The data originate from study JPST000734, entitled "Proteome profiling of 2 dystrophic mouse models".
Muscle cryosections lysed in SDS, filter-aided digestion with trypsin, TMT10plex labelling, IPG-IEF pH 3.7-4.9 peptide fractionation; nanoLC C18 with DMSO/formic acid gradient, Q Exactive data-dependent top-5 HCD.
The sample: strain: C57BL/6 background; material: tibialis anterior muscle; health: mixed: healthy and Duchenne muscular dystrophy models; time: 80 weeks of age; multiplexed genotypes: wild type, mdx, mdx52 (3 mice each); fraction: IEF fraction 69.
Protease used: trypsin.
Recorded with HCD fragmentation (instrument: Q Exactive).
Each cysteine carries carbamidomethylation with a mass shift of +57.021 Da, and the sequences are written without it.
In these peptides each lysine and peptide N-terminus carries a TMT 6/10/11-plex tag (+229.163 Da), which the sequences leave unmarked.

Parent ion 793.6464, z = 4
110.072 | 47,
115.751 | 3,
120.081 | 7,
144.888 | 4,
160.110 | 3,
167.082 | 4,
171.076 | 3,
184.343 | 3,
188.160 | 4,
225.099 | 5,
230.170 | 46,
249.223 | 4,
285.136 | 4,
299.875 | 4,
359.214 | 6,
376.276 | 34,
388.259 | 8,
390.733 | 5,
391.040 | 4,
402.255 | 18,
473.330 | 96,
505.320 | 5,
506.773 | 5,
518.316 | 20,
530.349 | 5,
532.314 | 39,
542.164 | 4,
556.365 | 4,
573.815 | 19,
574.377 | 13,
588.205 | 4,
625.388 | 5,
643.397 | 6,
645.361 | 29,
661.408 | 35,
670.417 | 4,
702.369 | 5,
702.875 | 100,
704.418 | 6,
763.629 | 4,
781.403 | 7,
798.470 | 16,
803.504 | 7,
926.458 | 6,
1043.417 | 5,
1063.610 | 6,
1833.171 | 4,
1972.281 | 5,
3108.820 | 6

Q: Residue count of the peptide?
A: Residue count: 21.

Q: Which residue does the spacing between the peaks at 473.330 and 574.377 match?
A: Gap: 101.047 | Match: threonine (T) | Residue mass: 101.048

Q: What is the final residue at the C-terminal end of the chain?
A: K, lysine.

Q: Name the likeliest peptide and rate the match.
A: ESKPYPEDPSCTM(+15.99)TEFHSTPK [0.99]

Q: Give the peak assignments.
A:
376.276  y1
473.330  y2
574.377  y3
661.408  y4
798.470  y5
359.214  b1
803.504  b3
402.255  b3(2+)
1063.610  b5
532.314  b5(2+)
645.361  b7(2+)
702.875  b8(2+)
556.365  y3-H2O
643.397  y4-H2O
390.733  y5-H2O(2+)
225.099  internal-HS
285.136  internal-FH
110.072  imm H
120.081  imm F
230.170  tag ion

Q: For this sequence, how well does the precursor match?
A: We calculate m/z 793.6450, so the error is +1.8 ppm.

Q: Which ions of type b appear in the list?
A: b1, b3, b5, b7 and b8.

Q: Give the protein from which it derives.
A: Aminopeptidase N (Anpep, P97449), residues 253 to 273.